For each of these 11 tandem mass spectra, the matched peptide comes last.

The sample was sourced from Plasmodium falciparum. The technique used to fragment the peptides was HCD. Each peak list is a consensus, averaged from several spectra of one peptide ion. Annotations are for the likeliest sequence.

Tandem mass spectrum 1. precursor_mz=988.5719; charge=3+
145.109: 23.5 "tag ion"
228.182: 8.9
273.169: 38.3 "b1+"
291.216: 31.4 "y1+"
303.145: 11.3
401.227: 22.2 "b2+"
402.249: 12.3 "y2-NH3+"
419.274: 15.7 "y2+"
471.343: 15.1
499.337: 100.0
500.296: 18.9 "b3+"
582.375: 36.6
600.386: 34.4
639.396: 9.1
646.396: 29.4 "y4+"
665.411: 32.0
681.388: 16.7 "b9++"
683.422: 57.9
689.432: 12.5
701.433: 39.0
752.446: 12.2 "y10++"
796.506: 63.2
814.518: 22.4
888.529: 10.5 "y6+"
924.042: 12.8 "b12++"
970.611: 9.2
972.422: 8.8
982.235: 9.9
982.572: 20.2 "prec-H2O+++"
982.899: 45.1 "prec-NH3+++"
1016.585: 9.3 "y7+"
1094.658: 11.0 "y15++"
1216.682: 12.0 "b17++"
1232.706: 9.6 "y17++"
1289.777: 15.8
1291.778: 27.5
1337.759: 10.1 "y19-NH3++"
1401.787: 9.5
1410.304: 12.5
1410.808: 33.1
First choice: (itraq4)-QQVFEK(itraq4)ELAVNK(itraq4)TQLENIQK(itraq4)
Est. probability: 0.99
Molecular formula: C121[13C]12H223N33[15N]4O38; Calculated monoisotopic mass: 2962.6939 Da; Backbone bonds with an ion: 13 of 19

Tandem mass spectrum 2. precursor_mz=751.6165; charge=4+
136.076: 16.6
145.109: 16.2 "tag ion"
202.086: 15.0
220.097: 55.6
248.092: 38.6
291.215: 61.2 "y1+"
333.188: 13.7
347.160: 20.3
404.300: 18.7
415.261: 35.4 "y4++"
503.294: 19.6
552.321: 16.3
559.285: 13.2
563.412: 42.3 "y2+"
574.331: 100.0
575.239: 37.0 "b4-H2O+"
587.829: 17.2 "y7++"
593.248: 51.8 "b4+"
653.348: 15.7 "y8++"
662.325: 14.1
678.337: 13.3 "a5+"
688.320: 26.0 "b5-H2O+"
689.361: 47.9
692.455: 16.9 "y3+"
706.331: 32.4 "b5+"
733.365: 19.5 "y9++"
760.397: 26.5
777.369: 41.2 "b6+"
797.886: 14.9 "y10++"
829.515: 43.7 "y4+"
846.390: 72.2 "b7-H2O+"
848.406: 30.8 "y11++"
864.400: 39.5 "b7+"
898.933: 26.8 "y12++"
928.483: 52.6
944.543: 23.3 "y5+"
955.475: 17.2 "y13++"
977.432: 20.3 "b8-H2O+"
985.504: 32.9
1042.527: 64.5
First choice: (itraq4)-NSC(cam)SIASMVLTTEC(cam)MMVDHEK(itraq4)K(itraq4)
Est. probability: 0.99
Molecular formula: C115[13C]9H211N32[15N]3O40S5; Calculated monoisotopic mass: 3002.4369 Da; Backbone bonds with an ion: 16 of 21

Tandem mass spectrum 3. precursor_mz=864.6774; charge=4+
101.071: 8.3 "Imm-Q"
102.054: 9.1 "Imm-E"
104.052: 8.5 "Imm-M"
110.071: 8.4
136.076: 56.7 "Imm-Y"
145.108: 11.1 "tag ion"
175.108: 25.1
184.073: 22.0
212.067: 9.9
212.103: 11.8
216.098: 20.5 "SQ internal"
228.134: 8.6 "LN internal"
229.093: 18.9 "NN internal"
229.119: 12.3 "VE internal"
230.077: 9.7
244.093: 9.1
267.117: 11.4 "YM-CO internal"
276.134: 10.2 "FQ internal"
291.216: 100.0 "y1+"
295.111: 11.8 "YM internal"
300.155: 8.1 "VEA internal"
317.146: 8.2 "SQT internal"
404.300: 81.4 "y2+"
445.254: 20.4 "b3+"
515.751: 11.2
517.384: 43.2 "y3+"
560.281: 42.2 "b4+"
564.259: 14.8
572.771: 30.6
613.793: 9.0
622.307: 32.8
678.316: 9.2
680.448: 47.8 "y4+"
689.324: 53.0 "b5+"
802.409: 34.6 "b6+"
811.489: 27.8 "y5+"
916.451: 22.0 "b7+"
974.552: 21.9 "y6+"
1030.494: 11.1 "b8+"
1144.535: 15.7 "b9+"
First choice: (itraq4)-NSVDELNNNVEAVSQTSSSSFQYMYLLK(itraq4)
Est. probability: 0.90
Molecular formula: C144[13C]6H235N37[15N]2O52S; Calculated monoisotopic mass: 3454.6806 Da; Backbone bonds with an ion: 13 of 27

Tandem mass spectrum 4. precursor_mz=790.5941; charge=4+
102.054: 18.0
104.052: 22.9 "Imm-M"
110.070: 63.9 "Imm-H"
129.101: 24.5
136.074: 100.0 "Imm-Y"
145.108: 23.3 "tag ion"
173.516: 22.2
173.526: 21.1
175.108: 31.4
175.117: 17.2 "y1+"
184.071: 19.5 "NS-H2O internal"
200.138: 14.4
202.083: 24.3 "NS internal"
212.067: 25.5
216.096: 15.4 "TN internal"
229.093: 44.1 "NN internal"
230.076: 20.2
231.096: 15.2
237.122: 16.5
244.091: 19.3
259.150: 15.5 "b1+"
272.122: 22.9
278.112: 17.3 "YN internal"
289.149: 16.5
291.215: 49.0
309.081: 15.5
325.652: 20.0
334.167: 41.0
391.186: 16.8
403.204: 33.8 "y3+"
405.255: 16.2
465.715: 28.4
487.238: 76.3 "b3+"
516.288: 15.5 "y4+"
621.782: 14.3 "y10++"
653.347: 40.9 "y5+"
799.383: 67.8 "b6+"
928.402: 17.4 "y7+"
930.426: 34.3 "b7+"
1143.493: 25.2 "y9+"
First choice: (itraq4)-NNNPTNMMTYNNSNYVNTC(cam)DHINNR
Est. probability: 0.90
Molecular formula: C124[13C]3H195N42[15N]O46S3; Calculated monoisotopic mass: 3158.3474 Da; Backbone bonds with an ion: 11 of 24

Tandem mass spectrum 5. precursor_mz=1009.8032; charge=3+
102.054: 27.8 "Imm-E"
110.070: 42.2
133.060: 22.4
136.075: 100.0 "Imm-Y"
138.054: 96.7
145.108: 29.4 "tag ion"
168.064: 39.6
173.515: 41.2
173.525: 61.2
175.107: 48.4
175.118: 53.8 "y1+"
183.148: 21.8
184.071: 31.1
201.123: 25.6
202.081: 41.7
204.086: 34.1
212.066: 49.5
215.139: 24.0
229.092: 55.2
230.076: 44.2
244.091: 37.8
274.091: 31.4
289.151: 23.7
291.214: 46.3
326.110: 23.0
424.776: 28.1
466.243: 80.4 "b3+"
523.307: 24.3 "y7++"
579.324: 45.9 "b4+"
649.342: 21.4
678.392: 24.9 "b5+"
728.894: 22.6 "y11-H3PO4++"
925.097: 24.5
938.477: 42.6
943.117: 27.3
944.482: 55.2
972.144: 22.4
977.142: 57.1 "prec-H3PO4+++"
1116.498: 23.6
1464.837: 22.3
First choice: (itraq4)-SYALVDNEVGNS(ph)NIS(ph)DEENIIK(itraq4)R
Est. probability: 0.90
Molecular formula: C116[13C]6H201N33[15N]2O50P2; Calculated monoisotopic mass: 3026.3879 Da; Backbone bonds with an ion: 5 of 22

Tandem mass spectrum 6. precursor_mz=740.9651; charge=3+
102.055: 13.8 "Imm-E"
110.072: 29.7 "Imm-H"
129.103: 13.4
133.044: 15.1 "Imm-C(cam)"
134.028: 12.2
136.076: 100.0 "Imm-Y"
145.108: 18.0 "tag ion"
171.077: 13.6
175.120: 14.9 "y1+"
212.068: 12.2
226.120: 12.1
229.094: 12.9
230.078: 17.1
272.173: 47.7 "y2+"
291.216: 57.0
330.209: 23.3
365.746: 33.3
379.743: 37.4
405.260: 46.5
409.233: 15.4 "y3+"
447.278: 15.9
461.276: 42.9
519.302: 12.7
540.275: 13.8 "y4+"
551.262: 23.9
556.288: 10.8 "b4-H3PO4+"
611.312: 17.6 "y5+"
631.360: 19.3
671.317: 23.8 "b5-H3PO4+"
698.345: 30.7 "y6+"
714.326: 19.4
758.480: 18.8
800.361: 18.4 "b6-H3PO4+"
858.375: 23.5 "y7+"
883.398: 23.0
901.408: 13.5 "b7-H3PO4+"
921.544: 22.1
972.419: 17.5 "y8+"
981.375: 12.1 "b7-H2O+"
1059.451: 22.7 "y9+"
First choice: (itraq4)-NIS(ph)DDETYSNC(cam)SAMHPR
Est. probability: 0.99
Molecular formula: C83[13C]3H134N26[15N]O36PS2; Calculated monoisotopic mass: 2219.8735 Da; Backbone bonds with an ion: 9 of 16

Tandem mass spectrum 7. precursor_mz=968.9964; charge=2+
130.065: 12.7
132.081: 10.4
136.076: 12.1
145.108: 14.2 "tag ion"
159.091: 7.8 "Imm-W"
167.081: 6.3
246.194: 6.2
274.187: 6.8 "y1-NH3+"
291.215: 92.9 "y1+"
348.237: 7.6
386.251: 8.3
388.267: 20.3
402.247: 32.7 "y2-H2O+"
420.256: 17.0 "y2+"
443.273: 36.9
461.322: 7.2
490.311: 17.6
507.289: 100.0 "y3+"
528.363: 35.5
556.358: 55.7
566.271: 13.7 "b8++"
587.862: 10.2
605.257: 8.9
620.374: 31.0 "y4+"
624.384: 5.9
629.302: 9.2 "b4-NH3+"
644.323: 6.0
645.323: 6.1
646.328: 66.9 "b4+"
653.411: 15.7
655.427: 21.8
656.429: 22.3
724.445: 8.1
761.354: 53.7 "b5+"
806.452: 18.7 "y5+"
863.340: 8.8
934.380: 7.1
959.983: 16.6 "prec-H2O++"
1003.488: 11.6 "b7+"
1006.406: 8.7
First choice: (itraq4)-RETDDLEQWISEK(itraq4)
Est. probability: 0.99
Molecular formula: C78[13C]6H133N21[15N]2O29; Calculated monoisotopic mass: 1935.9782 Da; Backbone bonds with an ion: 8 of 12

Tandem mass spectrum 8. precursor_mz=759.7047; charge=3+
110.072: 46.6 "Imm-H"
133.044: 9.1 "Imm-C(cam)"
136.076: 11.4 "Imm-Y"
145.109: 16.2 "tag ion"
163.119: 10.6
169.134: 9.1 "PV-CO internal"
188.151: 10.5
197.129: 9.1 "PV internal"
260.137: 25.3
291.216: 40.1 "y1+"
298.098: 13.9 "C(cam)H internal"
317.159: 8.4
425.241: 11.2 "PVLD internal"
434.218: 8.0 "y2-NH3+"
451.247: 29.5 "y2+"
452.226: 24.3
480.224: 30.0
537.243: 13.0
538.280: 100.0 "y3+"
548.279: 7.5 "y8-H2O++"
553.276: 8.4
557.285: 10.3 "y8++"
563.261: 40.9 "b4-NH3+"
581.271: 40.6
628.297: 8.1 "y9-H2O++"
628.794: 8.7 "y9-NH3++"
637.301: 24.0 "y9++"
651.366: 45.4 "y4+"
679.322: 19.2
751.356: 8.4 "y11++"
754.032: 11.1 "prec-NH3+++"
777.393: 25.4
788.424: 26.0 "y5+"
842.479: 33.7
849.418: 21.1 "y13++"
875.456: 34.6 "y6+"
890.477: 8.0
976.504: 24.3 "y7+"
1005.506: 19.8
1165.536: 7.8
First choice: (itraq4)-NGYTPVLDC(cam)HTSHISC(cam)K(itraq4)
Est. probability: 0.99
Molecular formula: C91[13C]6H153N27[15N]2O30S2; Calculated monoisotopic mass: 2276.0922 Da; Backbone bonds with an ion: 11 of 16

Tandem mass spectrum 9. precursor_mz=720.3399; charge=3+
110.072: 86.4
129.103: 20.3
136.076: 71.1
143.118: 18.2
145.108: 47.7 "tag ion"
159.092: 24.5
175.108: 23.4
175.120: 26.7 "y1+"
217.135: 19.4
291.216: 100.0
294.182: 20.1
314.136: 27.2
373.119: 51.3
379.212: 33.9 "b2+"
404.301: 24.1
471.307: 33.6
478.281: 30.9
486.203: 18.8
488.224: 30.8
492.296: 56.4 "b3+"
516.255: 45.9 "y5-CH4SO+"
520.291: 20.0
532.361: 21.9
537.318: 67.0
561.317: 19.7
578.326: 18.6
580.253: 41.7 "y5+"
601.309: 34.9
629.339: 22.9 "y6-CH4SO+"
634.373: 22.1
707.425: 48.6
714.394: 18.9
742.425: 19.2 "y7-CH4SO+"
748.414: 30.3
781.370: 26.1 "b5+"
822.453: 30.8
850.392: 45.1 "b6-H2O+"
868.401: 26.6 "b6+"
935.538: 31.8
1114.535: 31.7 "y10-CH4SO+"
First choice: (itraq4)-SFIC(cam)ESLPC(cam)DLIGM(ox)NSR
Est. probability: 0.90
Molecular formula: C87[13C]3H147N24[15N]O30S3; Calculated monoisotopic mass: 2157.9979 Da; Backbone bonds with an ion: 6 of 16

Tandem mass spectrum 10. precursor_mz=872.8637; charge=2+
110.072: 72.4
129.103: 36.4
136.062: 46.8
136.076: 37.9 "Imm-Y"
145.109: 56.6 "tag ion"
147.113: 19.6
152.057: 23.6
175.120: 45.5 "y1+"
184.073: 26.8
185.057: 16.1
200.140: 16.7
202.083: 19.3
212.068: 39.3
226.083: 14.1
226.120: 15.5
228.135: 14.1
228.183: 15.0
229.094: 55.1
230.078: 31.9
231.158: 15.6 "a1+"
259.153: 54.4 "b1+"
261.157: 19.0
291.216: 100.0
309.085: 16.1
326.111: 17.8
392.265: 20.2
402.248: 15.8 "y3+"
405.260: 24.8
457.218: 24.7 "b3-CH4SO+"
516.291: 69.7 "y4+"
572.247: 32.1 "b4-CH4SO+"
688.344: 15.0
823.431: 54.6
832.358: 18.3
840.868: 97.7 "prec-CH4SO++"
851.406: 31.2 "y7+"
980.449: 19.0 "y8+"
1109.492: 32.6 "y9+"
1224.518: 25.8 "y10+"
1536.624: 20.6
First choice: (itraq4)-NM(ox)DDEEGYDNINR
Est. probability: 0.99
Molecular formula: C66[13C]3H105N20[15N]O30S; Calculated monoisotopic mass: 1743.7128 Da; Backbone bonds with an ion: 8 of 12

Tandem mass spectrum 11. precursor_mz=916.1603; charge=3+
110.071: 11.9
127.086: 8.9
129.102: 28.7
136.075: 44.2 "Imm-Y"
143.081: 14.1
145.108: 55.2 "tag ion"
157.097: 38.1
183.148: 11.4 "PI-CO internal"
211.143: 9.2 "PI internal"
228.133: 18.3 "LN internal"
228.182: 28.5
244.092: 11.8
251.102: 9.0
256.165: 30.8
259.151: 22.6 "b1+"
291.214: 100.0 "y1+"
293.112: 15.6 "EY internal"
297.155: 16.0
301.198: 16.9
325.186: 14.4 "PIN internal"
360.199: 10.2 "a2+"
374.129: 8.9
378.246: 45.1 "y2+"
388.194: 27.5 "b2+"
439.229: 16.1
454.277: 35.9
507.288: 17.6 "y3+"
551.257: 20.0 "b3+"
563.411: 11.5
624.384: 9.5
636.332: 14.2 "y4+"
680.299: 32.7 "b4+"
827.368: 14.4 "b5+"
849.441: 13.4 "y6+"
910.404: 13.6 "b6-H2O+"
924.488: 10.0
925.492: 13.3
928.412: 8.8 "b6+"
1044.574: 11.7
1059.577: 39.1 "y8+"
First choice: (itraq4)-NEYEFTLNFLK(itraq4)PINVEESK(itraq4)
Est. probability: 0.99
Molecular formula: C118[13C]9H196N27[15N]3O37; Calculated monoisotopic mass: 2745.4591 Da; Backbone bonds with an ion: 12 of 18